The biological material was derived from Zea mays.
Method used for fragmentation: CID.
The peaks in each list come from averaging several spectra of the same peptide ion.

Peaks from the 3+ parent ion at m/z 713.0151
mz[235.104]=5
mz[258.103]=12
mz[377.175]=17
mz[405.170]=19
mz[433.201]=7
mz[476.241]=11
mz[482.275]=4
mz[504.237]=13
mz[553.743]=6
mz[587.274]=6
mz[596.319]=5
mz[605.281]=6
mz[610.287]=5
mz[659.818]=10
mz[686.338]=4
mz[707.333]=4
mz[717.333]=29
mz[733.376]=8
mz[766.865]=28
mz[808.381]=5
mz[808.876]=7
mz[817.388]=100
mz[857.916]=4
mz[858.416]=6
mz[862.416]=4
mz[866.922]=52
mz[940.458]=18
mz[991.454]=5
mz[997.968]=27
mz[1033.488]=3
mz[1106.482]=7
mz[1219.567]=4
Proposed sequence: AADFVTVDVLDEEHNHGLR (prob. 0.99)
Intensity explained: 99%
Assignments: 258.103 = b3; 377.175 = a4; 405.170 = b4; 433.201 = int(ADFV); 476.241 = a5; 482.275 = y4; 504.237 = b5; 553.743 = y9^2; 587.274 = b6-H2O; 596.319 = y5; 605.281 = b6; 610.287 = y10^2; 659.818 = y11^2; 686.338 = b7-H2O; 707.333 = p-NH3^3; 717.333 = y12^2; 733.376 = y6; 766.865 = y13^2; 808.381 = y14-H2O^2; 808.876 = y14-NH3^2; 817.388 = y14^2; 857.916 = y15-H2O^2; 858.416 = y15-NH3^2; 862.416 = y7; 866.922 = y15^2; 940.458 = y16^2; 991.454 = y8; 997.968 = y17^2; 1033.488 = y18^2; 1106.482 = y9; 1219.567 = y10